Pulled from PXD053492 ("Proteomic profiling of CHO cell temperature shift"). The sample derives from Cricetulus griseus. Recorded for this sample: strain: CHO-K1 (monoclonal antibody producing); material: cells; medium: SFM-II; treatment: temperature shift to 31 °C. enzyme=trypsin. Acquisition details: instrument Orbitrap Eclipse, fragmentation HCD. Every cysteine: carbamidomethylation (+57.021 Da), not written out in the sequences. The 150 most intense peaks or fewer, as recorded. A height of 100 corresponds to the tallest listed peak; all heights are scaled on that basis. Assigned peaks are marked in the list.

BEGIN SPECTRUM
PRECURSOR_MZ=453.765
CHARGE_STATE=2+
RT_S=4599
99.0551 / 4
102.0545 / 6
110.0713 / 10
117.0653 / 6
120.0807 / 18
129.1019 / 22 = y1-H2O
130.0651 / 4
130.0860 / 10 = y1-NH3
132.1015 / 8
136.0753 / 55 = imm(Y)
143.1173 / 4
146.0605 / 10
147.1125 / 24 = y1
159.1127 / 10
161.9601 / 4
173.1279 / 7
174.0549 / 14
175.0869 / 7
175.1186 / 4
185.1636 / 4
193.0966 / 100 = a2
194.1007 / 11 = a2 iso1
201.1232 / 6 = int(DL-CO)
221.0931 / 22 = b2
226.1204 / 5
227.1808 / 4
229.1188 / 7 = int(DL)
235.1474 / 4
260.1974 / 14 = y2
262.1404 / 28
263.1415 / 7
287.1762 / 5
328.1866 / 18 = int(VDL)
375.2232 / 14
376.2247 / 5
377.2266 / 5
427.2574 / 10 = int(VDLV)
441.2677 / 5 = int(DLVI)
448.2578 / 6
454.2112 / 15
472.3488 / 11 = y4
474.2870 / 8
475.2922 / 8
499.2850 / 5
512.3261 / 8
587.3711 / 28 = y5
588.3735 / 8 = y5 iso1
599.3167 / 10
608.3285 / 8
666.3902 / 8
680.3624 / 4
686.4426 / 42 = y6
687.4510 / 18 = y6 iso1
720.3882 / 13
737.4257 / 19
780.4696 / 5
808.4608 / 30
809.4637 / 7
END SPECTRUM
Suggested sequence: GYVDLVIK
Confidence in the match: very strong, 99%
PTMs: none | Elemental formula: C43H71N9O12 | Calculated mass: 905.5222 Da | Intensity explained: 54% | Backbone bonds with an ion: 5 of 7 | Protein match: NADH-cytochrome b5 reductase (LOC100752211, G3H3L4)